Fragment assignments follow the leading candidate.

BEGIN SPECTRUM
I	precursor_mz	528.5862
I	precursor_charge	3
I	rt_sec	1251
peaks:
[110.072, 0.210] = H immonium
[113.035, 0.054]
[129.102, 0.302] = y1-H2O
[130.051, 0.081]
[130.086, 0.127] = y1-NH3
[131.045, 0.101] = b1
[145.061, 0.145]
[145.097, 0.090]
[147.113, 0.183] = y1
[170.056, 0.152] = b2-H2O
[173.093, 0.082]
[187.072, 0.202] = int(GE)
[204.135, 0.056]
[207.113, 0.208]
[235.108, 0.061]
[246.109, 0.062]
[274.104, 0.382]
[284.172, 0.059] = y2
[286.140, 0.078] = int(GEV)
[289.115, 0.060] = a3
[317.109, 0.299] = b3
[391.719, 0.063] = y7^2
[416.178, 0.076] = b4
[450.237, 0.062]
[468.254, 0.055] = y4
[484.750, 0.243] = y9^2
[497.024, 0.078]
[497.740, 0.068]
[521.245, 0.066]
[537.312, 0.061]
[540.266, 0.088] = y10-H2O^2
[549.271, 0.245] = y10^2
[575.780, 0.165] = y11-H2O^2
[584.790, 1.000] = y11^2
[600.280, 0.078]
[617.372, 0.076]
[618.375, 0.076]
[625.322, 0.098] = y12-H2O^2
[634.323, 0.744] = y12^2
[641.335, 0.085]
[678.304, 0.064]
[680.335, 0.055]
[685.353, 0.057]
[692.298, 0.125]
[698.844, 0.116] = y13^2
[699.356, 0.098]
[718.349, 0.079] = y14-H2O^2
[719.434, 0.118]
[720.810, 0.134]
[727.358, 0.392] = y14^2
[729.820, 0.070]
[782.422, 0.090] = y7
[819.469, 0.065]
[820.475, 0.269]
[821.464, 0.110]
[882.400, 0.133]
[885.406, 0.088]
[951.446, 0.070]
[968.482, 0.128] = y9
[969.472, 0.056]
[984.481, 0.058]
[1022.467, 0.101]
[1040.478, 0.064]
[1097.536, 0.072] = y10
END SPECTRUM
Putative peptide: (carb)-SGEVAEGEARSPSHK
Assignment confidence: secure, 99%
Could also be: none
PTMs: carbamylation on the N-terminus; Elemental formula: C63H102N22O26; Calculated mass: 1582.7336 Da; Precursor error: +2.0 ppm; Bonds covered: 10 of 14; Source protein: E3 SUMO-protein ligase CBX4 (CBX4, O00257)

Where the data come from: The origin of the sample is Homo sapiens. Experimental condition: strain: U2OS; treatment: hydroxyurea; time: 24 h; extract: His10-SUMO-2 conjugate purification (denaturing). The digestion used trypsin. MS/MS fragmentation: HCD.